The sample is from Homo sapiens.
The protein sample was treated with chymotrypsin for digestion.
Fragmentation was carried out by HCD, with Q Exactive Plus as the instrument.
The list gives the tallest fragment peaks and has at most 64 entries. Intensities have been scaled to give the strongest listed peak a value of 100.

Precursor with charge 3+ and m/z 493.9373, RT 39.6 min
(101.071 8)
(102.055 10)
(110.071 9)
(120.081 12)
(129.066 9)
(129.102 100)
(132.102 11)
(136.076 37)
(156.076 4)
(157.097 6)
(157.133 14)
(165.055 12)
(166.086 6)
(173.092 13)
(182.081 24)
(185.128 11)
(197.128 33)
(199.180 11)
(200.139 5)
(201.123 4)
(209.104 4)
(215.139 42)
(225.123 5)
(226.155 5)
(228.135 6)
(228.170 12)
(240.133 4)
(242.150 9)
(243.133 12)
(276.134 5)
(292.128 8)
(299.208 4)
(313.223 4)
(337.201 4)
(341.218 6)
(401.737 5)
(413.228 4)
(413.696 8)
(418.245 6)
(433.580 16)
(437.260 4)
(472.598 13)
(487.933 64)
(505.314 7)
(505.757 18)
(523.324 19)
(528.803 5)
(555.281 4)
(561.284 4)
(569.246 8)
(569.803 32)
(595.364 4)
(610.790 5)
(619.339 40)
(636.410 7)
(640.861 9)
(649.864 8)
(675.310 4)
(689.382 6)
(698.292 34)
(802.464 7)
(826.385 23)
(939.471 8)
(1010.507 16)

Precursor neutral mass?
Multiplying (m/z − 1.00728) by 3 gives a neutral mass of 1478.790 Da.

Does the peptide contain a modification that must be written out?
Yes, this peptide carries carbamidomethylation on C11.

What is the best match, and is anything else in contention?
  EIVKAIKERAC(cam)Y [0.99]

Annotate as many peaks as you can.
102.055 = a1, 136.076 = Imm-Y, 157.133 = int. AI-CO, 182.081 = y1, 185.128 = int. AI, 200.139 = int. KA, 215.139 = a2, 225.123 = b2-H2O, 228.170 = int. VK, 243.133 = b2, 299.208 = int. VKA, 313.223 = int. KAI, 413.228 = y10^3, 413.696 = y6^2, 487.933 = p-H2O^3, 505.757 = y8^2, 523.324 = b5-H2O, 569.246 = y4, 569.803 = y9^2, 619.339 = y10^2, 636.410 = b6-H2O, 640.861 = b11-H2O^2, 649.864 = b11^2, 698.292 = y5, 826.385 = y6, 939.471 = y7, 1010.507 = y8